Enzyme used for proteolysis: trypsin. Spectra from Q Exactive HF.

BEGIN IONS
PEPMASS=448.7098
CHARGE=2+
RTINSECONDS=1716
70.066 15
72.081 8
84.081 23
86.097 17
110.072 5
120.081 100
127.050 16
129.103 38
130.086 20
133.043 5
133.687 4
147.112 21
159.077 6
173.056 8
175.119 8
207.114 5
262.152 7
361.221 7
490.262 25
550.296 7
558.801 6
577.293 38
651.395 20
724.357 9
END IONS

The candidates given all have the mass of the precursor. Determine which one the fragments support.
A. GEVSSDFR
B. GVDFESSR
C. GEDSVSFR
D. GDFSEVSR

D: GDFSEVSR. Ion types: b and y; matched: 1 for A, 2 for B, 1 for C and 7 for D.

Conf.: 99%
Peak assignments: 175.119: y1; 262.152: y2; 361.221: y3; 490.262: y4; 577.293: y5; 724.357: y6; 173.056: b2; 72.081: imm. V; 120.081: imm. F